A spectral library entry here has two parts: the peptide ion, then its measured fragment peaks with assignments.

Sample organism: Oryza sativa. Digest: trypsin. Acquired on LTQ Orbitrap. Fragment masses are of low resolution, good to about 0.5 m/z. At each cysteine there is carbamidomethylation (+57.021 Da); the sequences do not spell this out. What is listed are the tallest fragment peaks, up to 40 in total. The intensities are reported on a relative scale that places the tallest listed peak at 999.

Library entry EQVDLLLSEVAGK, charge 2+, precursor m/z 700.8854
204.21/98 [y2]
275.34/110 [y3]
338.98/69 [b3-H2O]
374.25/121 [y4]
453.98/279 [b4-H2O]
503.42/229 [y5]
507.00/72
538.73/78
543.42/184
566.97/658
572.31/101 [y6-H2O or y11(2+)]
585.16/76 [b5]
588.49/90
589.63/117
590.42/729 [y6]
599.25/112
653.10/78
678.24/120
679.99/999
683.10/163
793.04/659
811.09/204
816.38/708 [y8]
880.28/120
898.21/81
900.17/143
922.28/144
929.08/94
929.71/80 [y9]
990.81/91
1013.21/295
1014.23/101
1044.58/298 [y10]
1085.32/104
1108.13/205
1126.16/128
1143.40/242
1176.27/69
1179.14/311
1196.94/103
Assignment confidence: 0.99

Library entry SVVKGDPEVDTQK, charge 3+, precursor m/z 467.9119
159.12/119 [a2]
187.11/117 [b2]
286.60/11
293.76/13
295.71/101 [y5(2+)]
342.26/13
376.21/34 [y3]
392.58/61
393.34/17
399.81/39
406.66/252 [b8(2+)]
407.63/12
408.75/82 [y7(2+)]
411.17/11
436.00/16
456.23/234 [b9(2+)]
458.86/87
473.12/17
491.25/262 [y4]
492.40/15 [y4 13C]
549.96/10
558.77/13
580.76/22
586.30/61 [b6]
590.29/351 [y5]
598.28/36
599.44/172 [y11-H2O(2+)]
608.26/999 [y11(2+)]
608.90/85
609.55/15
619.51/20
626.34/74
674.31/27
683.43/20
719.14/12
794.45/12
812.23/221
813.22/19
816.36/25 [y7]
840.13/12
Assignment confidence: 0.99

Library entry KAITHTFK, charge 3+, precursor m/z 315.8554
129.03/28 [y1-H2O]
253.87/33
266.83/12
267.69/33
276.37/12
295.58/17
298.42/17
304.37/999
305.23/14
342.79/29
373.87/38 [y6(2+)]
391.63/22
392.26/15
395.28/44 [y3]
400.50/84 [b7(2+) or y7-H2O(2+)]
409.44/150 [y7(2+)]
633.37/17 [y5]
Assignment confidence: 0.99

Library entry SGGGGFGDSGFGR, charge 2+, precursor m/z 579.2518
232.28/77 [y2]
259.25/23 [b4]
298.15/88 [b5-H2O]
421.53/28
435.15/75
436.38/161 [y4]
445.20/310 [b6-H2O]
450.35/112 [y9(2+)]
451.30/25
463.22/140 [b6]
478.66/37
485.85/24
501.46/25
502.25/62 [b7-H2O]
505.61/40
507.23/171 [y11(2+)]
511.90/56
523.32/220 [y5]
529.61/27
535.51/134
557.93/27
560.34/25
561.53/103
569.61/61
570.33/540 [prec-H2O(2+)]
617.34/54 [b8-H2O]
635.04/76
638.20/160 [y6]
693.48/41
695.34/999 [y7]
696.76/43
704.26/32 [b9-H2O]
722.21/27 [b9]
761.15/28
842.43/225 [y8]
872.82/24
890.31/29
899.33/160 [y9]
926.33/45 [b11]
956.36/39 [y10]
Assignment confidence: 0.99

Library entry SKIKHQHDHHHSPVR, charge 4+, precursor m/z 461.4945
216.16/75 [b2]
275.24/80
289.14/150
298.22/169
357.73/86
362.00/94 [b6(2+)]
367.05/177
371.30/143 [y3]
405.66/150
411.34/95
417.70/82
426.23/165
426.85/78
435.30/531 [y7(2+)]
436.02/258
439.83/65
447.59/157
448.55/299
452.31/80
452.97/724
479.14/80
485.82/139
487.97/886 [b8(2+)]
488.98/69
491.70/160 [b12(3+)]
499.78/149
505.71/113 [y12(3+)]
537.57/550
543.57/999 [y13(3+)]
547.32/71 [b9-H2O(2+)]
556.52/170 [b9(2+)]
561.42/63 [y9(2+)]
576.70/80
577.39/76
595.40/143 [y5]
616.17/190
625.07/460 [b10(2+)]
625.96/78
694.08/127 [y11(2+)]
759.42/78
Assignment confidence: 0.99